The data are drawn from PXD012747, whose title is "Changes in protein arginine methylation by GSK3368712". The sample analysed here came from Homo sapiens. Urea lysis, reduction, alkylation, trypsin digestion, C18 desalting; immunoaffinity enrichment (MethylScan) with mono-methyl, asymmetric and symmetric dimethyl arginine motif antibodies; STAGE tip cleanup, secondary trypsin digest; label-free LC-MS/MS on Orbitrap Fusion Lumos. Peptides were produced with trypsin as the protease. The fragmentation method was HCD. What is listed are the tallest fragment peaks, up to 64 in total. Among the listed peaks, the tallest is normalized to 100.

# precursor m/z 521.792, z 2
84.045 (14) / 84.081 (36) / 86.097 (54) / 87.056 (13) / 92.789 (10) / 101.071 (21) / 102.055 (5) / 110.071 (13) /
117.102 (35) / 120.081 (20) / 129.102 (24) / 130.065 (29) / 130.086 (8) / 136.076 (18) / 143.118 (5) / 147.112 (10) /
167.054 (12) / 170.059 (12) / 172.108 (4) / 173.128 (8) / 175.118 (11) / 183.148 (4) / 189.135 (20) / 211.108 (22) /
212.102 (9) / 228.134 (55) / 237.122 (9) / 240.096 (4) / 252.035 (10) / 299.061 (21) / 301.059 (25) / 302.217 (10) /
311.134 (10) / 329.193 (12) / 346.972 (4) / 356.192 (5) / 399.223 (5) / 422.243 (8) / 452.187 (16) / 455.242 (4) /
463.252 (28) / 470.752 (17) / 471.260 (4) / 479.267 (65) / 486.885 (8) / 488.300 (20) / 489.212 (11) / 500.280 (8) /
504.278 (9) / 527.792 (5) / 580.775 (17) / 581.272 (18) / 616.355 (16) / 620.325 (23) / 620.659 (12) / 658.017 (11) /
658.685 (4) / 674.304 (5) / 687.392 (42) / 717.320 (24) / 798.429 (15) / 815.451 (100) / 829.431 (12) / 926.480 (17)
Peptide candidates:
  VQQAQWLR(me), very strong
Chemical formula: C47H75N15O12; Calculated monoisotopic mass: 1041.5720 Da; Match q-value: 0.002; Protein: Tastin (TROAP, Q12815); Species: Homo sapiens; Residues the ladder does not order: V1-Q2
Peak identities: Imm-Q-NH3 at 84.045; Imm-L/I at 86.097; Imm-Q at 101.071; y1-NH3 at 172.108; y1 at 189.135; b2-NH3 at 211.108; b2 at 228.134; y2 at 302.217; b3 at 356.192; y3 at 488.300; y4 at 616.355; y5 at 687.392; y6-NH3 at 798.429; y6 at 815.451; y7-NH3 at 926.480